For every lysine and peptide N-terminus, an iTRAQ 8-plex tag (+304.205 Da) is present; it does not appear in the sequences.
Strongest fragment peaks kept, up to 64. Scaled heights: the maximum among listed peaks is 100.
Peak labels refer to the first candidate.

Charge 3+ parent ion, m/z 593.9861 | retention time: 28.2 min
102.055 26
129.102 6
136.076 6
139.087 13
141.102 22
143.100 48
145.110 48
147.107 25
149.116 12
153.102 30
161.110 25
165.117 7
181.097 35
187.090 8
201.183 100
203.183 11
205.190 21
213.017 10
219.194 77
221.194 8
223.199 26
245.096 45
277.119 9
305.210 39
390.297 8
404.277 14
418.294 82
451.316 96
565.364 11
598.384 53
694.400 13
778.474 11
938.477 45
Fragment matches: y1 (451.316) | b1 (418.294) | y2 (598.384) | b5 (938.477) | intact tag (305.210) | immonium E (102.055) | b3 (694.400) | b2 (565.364) | y4-CH4SO (778.474) | a1 (390.297)
Hits:
1. LFEEDPM(+15.99)FK: 99%
Mods: oxidation on M7
Monoisotopic mass: 1778.9374 Da
Share of listed intensity explained: 39%
Bond coverage: 6 of 8
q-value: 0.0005
Protein's organism: Acanthochromis polyacanthus
Order taken from the database: E4-D5, P6-M7

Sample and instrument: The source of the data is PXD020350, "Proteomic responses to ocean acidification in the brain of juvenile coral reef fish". The analysed material came from Acanthochromis polyacanthus. Recorded for this sample: material: whole brain; time: juvenile, 5 weeks old; extract: protein, tryptic peptides, SCX fractionated; mixed channels: control and elevated CO2 (short-term, long-term, inter-generational) for sensitive and tolerant parental phenotypes. enzyme=trypsin. The instrument in this experiment was Q Exactive HF.